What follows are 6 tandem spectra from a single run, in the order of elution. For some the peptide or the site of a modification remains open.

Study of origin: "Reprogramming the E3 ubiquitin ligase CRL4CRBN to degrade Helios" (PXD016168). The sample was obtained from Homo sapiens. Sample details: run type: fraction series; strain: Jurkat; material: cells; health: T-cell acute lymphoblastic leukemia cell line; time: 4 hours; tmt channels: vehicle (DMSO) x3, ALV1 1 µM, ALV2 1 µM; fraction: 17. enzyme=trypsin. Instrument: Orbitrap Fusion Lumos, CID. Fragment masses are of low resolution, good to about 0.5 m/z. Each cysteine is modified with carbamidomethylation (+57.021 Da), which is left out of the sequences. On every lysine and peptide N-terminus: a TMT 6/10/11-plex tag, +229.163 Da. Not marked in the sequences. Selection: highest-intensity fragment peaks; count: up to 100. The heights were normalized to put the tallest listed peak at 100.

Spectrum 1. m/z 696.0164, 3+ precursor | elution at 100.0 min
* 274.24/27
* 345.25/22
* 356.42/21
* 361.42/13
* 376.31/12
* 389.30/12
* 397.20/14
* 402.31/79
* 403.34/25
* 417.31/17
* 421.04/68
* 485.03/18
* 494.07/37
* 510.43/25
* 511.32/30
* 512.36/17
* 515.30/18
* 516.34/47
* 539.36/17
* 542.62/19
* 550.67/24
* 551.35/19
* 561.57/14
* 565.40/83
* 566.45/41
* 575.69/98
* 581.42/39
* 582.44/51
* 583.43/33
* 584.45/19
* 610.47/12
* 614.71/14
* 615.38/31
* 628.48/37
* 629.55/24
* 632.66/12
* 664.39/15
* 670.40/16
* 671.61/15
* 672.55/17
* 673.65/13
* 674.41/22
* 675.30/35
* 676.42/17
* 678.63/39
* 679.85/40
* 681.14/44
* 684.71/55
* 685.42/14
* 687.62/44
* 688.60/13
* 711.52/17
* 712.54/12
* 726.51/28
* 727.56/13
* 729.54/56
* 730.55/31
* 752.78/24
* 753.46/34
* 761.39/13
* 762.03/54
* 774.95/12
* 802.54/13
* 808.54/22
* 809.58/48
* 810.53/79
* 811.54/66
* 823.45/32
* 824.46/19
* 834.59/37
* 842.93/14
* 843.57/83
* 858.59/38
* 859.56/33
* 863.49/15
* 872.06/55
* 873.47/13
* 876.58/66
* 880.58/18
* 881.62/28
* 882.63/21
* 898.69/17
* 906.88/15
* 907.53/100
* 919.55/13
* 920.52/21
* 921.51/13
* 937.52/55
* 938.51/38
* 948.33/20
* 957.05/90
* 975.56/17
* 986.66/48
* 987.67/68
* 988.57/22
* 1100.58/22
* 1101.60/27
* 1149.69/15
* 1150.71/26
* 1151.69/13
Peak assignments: 575.69 (b8²⁺); 565.40 (y5); 402.31 (y4); 729.54 (b5); 937.52 (y8); 986.66 (b7); 566.45 (y5+i); 938.51 (y8+i); 858.59 (b6); 628.48 (b4); 823.45 (y7); 730.55 (b5+i); 274.24 (y2); 403.34 (y4+i); 345.25 (y3); 1100.58 (y9); 824.46 (y7+i); 515.30 (b3); 711.52 (b5-H2O); 1149.69 (b8); 842.93 (b12²⁺); 761.39 (b11²⁺); 632.66 (b9²⁺); 610.47 (b4-H2O)
Proposed sequence: VADLTEQYNEQ[+0.9840]YGAVR
Match confidence: about even, 60%
Other candidates: VADLTEQYN[+0.9840]EQYGAVR (less likely, 30%)
Same sequence; the site is what is uncertain.
Neutral mass: 2085.027 Da

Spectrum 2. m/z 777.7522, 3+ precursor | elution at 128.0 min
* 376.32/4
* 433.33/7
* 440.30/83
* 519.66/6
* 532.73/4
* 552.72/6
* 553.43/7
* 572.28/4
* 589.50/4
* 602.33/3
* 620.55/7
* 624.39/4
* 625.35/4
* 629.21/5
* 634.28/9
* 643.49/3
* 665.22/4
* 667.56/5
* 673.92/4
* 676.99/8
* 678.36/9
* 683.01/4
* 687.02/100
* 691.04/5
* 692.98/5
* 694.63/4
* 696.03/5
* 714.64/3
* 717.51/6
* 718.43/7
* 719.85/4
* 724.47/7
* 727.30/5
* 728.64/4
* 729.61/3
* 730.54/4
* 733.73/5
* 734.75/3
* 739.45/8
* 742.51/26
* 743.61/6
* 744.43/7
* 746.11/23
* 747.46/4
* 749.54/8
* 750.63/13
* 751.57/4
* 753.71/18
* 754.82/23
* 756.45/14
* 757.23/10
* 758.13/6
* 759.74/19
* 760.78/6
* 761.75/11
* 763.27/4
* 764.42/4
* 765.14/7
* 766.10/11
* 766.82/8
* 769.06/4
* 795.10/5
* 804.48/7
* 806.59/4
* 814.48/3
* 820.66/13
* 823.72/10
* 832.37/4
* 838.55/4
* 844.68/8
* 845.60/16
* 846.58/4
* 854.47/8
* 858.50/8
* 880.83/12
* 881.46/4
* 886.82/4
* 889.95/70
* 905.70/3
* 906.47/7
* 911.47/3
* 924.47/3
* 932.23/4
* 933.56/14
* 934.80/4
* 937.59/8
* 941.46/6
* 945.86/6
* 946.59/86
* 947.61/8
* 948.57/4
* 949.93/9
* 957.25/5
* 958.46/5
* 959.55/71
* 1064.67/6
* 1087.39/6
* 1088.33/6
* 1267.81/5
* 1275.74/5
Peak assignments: 687.02 (y14²⁺); 946.59 (b16²⁺); 440.30 (y4); 959.55 (b6); 889.95 (b15²⁺); 753.71 (y7); 845.60 (b14-H2O²⁺); 678.36 (y14-NH3²⁺ or y14-H2O²⁺); 634.28 (b10²⁺); 937.59 (b16-H2O²⁺); 854.47 (y8); 858.50 (b5); 553.43 (y5); 1064.67 (y10); 1267.81 (b10); 1275.74 (y13); 624.39 (y6)
Proposed sequence: Q[+0.9840]LQEETPPGGPLTEALPPAR
Match confidence: more likely than not, 70%
Other candidates: QLQ[+0.9840]EETPPGGPLTEALPPAR (less likely, 25%)
Same sequence; the site is what is uncertain.
Neutral mass: 2330.235 Da

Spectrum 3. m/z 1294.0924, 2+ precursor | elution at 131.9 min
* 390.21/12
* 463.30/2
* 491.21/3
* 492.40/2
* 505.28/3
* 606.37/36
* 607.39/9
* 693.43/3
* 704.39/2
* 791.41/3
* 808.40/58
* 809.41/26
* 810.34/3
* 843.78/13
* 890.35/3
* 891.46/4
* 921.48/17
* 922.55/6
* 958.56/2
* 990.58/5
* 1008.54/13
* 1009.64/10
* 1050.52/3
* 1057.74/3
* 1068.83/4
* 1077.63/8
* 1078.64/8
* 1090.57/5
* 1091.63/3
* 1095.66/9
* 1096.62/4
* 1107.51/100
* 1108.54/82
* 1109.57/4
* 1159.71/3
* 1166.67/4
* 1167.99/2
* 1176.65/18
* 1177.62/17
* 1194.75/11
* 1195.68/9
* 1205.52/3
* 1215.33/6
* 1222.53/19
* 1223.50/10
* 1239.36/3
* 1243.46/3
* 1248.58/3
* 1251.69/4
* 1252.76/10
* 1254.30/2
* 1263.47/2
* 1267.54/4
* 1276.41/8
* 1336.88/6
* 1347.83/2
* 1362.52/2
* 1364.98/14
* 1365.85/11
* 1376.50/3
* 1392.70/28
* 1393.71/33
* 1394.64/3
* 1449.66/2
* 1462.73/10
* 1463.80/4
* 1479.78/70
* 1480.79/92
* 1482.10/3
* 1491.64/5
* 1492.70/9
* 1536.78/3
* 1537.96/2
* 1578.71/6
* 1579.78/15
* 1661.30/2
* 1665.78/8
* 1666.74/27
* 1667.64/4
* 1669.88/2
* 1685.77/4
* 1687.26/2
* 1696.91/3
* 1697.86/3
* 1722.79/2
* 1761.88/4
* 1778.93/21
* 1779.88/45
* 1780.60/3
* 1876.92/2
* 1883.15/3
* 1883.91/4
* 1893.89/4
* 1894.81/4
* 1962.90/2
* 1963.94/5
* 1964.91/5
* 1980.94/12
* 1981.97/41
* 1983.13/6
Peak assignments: 1107.51 (y9); 1108.54 (y9+i); 1479.78 (b12); 808.40 (b5); 606.37 (b3); 1392.70 (y12); 809.41 (b5+i); 1778.93 (y16); 1222.53 (y10); 1176.65 (b9-H2O); 921.48 (b6); 1008.54 (b7); 1980.94 (y18); 390.21 (y3); 1194.75 (b9); 1223.50 (y10+i); 1462.73 (b12-NH3); 1009.64 (b7+i); 607.39 (b3+i); 1195.68 (b9+i); 1095.66 (b8); 1665.78 (y15); 1077.63 (b8-H2O); 1578.71 (y14); 922.55 (b6+i); 1964.91 (y18-NH3+i); 990.58 (b7-H2O); 1963.94 (y18-NH3); 1491.64 (y13); 1090.57 (y9-NH3); 1463.80 (b12-NH3+i); 1893.89 (y17); 1096.62 (b8+i); 1894.81 (y17+i); 1251.69 (b10); 1761.88 (y16-NH3); 1166.67 (a9); 1536.78 (b13); 1091.63 (y9-NH3+i); 693.43 (b4); 1050.52 (y8); 1205.52 (y10-NH3); 1696.91 (b14); 491.21 (b2); 1697.86 (b14+i); 791.41 (b5-NH3); 505.28 (y4); 1962.90 (y18-H2O); 1537.96 (b13+i); 463.30 (a2); 704.39 (y6)
Proposed sequence: NFDSDISSVGIDGCWQADSQR picked at isotope +1
Match confidence: almost certain, 99%
Bonds covered: 16 of 20
Neutral mass: 2586.170 Da (M+1 peak)

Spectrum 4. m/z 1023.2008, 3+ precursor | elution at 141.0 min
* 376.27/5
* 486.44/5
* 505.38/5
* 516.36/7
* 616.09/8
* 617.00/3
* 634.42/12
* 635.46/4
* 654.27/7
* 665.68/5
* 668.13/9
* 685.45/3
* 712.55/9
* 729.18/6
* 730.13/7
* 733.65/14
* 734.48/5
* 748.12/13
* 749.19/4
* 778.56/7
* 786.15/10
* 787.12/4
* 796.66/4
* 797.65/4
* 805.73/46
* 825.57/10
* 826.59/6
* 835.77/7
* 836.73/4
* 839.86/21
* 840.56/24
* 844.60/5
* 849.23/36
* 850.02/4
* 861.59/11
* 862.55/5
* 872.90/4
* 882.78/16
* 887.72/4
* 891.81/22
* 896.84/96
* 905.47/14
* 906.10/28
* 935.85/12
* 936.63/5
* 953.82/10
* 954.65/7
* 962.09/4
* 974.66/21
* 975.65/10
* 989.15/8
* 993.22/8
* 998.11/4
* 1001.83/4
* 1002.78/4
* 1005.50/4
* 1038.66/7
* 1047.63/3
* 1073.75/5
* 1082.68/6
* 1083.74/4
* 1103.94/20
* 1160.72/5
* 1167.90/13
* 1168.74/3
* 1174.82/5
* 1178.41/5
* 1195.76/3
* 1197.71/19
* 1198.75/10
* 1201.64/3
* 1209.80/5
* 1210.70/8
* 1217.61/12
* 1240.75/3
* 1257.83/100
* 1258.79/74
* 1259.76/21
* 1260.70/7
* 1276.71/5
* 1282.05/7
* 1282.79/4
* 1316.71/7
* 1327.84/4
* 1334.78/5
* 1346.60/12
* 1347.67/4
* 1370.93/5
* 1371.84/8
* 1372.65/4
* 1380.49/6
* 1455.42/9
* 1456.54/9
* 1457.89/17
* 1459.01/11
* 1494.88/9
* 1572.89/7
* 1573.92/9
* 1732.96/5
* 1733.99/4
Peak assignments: 1257.83 (y9); 1258.79 (y9+i); 805.73 (b13²⁺); 849.23 (b14²⁺); 974.66 (y6); 1103.94 (b19²⁺); 1197.71 (b10); 1457.89 (y11); 905.47 (b15²⁺); 733.65 (y4); 748.12 (b12²⁺); 1167.90 (b20²⁺); 935.85 (y14²⁺); 1217.61 (b21²⁺); 634.42 (y3); 861.59 (y5); 1459.01 (y11+i); 1198.75 (b10+i); 975.65 (y6+i); 825.57 (b7); 786.15 (y18³⁺); 953.82 (b16²⁺ or b8); 668.13 (b11²⁺); 1494.88 (b12); 712.55 (b6); 993.22 (y15²⁺); 1316.71 (b11-H2O); 1572.89 (y12); 516.36 (b4); 826.59 (b7+i); 1082.68 (b9); 734.48 (y4+i); 376.27 (y1); 1334.78 (b11); 505.38 (y2); 1370.93 (y10); 862.55 (y5+i); 1073.75 (y7); 1160.72 (y8); 1178.41 (y18²⁺); 1732.96 (y13); 1733.99 (y13+i); 635.46 (y3+i); 1083.74 (b9+i); 1240.75 (y9-NH3)
Proposed sequence: GAASPVLQEDHCDSLPSVLQVEEK picked at isotope +1
Match confidence: highly likely, 90%
Other candidates: GAASPVLQ[+0.9840]EDHCDSLPSVLQVEEK (less likely, 10%)
A deamidated peptide is hard to tell from a heavier isotope of the unmodified one.
Bonds covered: 18 of 23
Neutral mass: 3066.581 Da (M+1 peak)

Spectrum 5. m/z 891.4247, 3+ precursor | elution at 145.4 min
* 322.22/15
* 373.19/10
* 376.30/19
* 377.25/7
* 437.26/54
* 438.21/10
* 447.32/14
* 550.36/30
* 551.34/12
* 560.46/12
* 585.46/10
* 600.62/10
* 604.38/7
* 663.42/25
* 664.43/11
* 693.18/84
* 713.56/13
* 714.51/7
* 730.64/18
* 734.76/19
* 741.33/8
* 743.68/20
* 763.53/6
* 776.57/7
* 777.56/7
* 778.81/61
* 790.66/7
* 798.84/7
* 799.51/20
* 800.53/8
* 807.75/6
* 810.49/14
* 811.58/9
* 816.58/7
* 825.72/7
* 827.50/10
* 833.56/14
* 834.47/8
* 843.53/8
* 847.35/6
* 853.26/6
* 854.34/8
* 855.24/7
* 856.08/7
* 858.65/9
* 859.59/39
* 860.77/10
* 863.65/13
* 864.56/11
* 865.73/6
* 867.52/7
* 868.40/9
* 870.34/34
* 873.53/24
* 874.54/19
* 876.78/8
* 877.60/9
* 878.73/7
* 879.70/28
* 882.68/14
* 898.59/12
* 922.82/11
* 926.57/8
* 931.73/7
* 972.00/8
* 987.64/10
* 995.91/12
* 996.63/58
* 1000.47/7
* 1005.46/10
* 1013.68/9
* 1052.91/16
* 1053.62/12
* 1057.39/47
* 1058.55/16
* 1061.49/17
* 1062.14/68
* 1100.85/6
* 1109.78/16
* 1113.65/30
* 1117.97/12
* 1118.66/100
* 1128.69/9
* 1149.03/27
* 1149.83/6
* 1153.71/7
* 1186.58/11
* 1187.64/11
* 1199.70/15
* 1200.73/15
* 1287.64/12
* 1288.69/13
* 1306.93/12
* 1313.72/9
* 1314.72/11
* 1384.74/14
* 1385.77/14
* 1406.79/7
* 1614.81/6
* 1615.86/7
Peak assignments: 693.18 (b11²⁺); 437.26 (y3); 1057.39 (y8); 550.36 (y4); 663.42 (y5); 743.68 (b12²⁺); 1061.49 (b17²⁺); 1058.55 (y8+i); 1199.70 (b9); 322.22 (y2); 1385.77 (b11+i); 1384.74 (b11); 810.49 (y6); 713.56 (b4); 1117.97 (b18²⁺); 898.59 (b6); 551.34 (y4+i); 1287.64 (y10); 922.82 (y16²⁺ or b15-H2O²⁺); 1186.58 (y9); 664.43 (y5+i); 1005.46 (b16²⁺); 585.46 (b3); 438.21 (y3+i); 827.50 (b5); 1013.68 (b7); 811.58 (y6+i); 1313.72 (b10); 1128.69 (b8); 1615.86 (b13+i); 714.51 (b4+i); 931.73 (b15²⁺); 763.53 (y13-H2O²⁺); 1614.81 (b13)
Proposed sequence: ELLQNADDANATECSFLIDM[+15.9949]R picked at isotope +1
Match confidence: almost certain, 99%
Bonds covered: 16 of 20
Neutral mass: 2671.252 Da (M+1 peak)

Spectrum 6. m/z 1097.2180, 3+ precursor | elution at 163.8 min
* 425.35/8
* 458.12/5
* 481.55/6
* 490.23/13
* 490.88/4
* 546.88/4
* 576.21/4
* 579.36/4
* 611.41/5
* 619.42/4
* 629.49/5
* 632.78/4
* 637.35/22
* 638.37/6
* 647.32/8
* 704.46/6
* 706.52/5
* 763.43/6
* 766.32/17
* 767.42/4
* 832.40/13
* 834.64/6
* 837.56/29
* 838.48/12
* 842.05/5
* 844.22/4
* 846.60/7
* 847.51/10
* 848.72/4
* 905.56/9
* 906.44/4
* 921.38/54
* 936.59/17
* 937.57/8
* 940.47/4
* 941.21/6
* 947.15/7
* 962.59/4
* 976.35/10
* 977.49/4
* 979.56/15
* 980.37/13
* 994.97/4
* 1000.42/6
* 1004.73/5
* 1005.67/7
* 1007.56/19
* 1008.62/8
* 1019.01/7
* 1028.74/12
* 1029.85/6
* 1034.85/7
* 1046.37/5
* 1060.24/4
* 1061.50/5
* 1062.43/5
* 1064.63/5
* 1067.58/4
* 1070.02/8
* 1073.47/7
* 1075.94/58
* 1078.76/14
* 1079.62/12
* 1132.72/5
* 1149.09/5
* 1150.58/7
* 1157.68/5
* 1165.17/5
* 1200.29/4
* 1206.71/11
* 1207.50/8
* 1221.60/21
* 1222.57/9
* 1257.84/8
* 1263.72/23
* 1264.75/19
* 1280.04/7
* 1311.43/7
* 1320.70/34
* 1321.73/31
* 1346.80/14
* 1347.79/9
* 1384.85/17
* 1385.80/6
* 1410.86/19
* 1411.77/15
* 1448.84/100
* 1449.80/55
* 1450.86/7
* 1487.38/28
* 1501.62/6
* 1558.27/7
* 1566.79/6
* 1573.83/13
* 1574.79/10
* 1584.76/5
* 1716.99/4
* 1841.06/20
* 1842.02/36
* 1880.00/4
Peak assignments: 1448.84 (b11); 1449.80 (b11+i); 921.38 (y18²⁺); 1320.70 (b10); 837.56 (y7); 1263.72 (y13); 637.35 (y5); 1221.60 (b9); 1841.06 (y18); 1264.75 (y13+i); 1410.86 (y14); 1007.56 (y9); 766.32 (y6); 936.59 (y8); 1411.77 (y14+i); 979.56 (b7); 1078.76 (y10); 832.40 (b6); 1573.83 (y15); 838.48 (y7+i); 1079.62 (y10+i); 1206.71 (y12); 976.35 (y19-H2O²⁺); 1574.79 (y15+i); 905.56 (y26³⁺); 1222.57 (b9+i); 937.57 (y8+i); 425.35 (y3); 1008.62 (y9+i); 647.32 (b4); 1034.85 (y20²⁺); 638.37 (y5+i); 704.46 (b5); 629.49 (b4-H2O); 1584.76 (b13-H2O); 962.59 (b7-NH3); 767.42 (y6+i); 844.22 (y16²⁺)
Proposed sequence: VSCAGQM[+15.9949]LEVQPGLYFGGAAAVAEPDHLR picked at isotope +1
Match confidence: highly likely, 90%
Other candidates: VSCAGQM[+15.9949]LEVQ[+0.9840]PGLYFGGAAAVAEPDHLR (less likely, 10%)
A deamidated peptide is hard to tell from a heavier isotope of the unmodified one.
Bonds covered: 20 of 28
Neutral mass: 3288.632 Da (M+1 peak)